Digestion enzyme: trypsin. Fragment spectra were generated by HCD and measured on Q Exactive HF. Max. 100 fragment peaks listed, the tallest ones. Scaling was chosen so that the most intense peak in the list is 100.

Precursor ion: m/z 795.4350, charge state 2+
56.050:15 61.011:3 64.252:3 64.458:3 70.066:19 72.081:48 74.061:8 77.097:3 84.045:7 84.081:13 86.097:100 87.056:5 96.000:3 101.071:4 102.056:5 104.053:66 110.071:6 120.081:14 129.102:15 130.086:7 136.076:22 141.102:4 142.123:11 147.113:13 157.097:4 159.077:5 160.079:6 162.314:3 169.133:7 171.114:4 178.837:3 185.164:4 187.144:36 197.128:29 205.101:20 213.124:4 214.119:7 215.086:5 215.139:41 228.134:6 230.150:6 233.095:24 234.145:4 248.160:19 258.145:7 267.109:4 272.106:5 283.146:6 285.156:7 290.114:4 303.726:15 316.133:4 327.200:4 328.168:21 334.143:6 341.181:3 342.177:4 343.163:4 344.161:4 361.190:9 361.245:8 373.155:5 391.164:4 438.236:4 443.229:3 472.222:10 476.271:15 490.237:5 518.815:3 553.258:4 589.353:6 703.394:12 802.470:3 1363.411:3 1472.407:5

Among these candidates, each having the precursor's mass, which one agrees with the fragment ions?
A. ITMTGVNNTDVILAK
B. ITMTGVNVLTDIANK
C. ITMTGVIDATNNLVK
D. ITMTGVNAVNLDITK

D, namely ITMTGVNAVNLDITK. Matched fragment ions of the b and y series: 2 for A, 2 for B, 2 for C and 8 for D.

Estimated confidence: confident
Identified fragments:
Imm-L/I: 86.097
Imm-M: 104.053
Imm-V: 72.081
b2: 215.139
a2: 187.144
b2-H2O: 197.128
int TM: 233.095
b3-H2O: 328.168
int TM-CO: 205.101
y2: 248.160
y4: 476.271
y1-H2O: 129.102
y1: 147.113
Imm-K-NH3: 84.081
y6: 703.394
y3: 361.245
Imm-T: 74.061
int VNA: 285.156
int TGV: 258.145
y1-NH3: 130.086
int VN: 214.119
y5: 589.353
y2-H2O: 230.150
int TMT: 334.143
int NL: 228.134
int MTG-H2O: 272.106
Imm-N: 87.056
int TM-H2O: 215.086
int TG: 159.077
int VNL: 327.200
int TMTG: 391.164
int NLD: 343.163
int TMT-H2O: 316.133
int MTG: 290.114
int AV: 171.114
int GV: 157.097
int GVNA: 342.177
y7: 802.470